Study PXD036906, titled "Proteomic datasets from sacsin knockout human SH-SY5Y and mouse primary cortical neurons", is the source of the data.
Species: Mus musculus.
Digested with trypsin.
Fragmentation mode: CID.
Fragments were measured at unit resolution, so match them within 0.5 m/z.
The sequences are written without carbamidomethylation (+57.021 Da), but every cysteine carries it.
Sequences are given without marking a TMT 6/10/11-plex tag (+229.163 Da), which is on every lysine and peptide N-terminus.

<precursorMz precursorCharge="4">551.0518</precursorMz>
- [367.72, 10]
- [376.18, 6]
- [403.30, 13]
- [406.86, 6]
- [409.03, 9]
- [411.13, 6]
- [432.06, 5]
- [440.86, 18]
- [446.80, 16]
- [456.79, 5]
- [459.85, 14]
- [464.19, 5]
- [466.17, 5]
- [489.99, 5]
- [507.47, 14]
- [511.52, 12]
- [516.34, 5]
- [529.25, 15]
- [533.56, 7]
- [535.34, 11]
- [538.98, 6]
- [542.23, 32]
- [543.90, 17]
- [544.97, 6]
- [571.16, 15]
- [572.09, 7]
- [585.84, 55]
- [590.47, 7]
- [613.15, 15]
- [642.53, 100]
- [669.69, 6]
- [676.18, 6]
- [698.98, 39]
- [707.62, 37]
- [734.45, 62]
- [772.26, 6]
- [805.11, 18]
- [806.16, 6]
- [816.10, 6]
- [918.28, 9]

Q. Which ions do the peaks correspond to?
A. {"411.13": "y3", "571.16": "y4", "367.72": "y5²⁺", "805.11": "y6", "403.30": "y6²⁺", "918.28": "y7", "459.85": "y7²⁺", "516.34": "y8²⁺", "535.34": "y13³⁺", "585.84": "b8²⁺", "642.53": "b9²⁺", "698.98": "b10²⁺", "816.10": "b12²⁺", "734.45": "b11²⁺ or y5", "572.09": "y4+i", "806.16": "y6+i"}

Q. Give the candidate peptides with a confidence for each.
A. RVLVDDGWILAYCHVR, 99%

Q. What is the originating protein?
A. Prolyl endopeptidase-like (Prepl, Q8C167), residues 493 to 508.

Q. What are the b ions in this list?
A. b8, b9, b10 and b12.